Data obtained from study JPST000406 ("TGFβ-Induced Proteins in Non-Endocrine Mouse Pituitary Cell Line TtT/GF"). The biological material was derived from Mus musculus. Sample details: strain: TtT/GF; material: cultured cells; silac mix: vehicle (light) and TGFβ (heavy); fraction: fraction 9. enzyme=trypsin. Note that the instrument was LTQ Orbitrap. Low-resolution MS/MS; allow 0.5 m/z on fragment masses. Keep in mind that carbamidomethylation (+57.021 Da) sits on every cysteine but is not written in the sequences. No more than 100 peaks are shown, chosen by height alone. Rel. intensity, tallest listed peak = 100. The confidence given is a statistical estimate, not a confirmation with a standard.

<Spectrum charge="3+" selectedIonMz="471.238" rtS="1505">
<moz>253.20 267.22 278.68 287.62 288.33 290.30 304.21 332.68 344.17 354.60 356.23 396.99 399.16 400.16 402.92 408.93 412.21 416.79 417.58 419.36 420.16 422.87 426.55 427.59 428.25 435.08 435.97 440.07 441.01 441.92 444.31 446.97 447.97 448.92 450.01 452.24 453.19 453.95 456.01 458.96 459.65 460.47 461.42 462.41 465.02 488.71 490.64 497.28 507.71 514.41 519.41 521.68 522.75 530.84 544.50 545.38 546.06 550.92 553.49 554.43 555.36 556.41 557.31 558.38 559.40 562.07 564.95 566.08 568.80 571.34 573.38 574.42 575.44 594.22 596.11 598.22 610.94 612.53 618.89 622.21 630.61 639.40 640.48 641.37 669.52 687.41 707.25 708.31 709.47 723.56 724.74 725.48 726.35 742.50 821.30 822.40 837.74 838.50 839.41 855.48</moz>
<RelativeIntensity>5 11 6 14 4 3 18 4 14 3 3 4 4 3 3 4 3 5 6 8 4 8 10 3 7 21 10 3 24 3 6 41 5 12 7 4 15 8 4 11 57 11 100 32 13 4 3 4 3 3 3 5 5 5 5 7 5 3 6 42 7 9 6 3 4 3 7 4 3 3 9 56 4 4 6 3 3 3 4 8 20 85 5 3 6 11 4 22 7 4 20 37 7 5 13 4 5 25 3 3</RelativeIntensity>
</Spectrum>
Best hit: K(+6)GDECELLGHNK(+6)
ID confidence: confident
Other candidates: n/a
Share of listed intensity explained: 39%
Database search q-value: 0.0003
Protein match: Elongation factor Tu, mitochondrial (Tufm, Q8BFR5)
Protein positions: 286-297
Protein's organism: Mus musculus
Order not shown by the fragments: G2-E6, G9-H10, N11-K12
Marked peaks: 267.22 = y2 +NK(+6), 461.42 = y4 +GH, 574.42 = y5 +L, 687.41 = y6 +L, 344.17 = y6++, 639.40 = y11++, 725.48 = b6, 838.50 = b7 +L, 573.38 = b10++ +LGH, 556.41 = y5-H2O, 630.61 = b11++ or y11-H2O++, 462.41 = y4 isotope, 575.44 = y5 isotope, 726.35 = b6 isotope, 839.41 = b7 isotope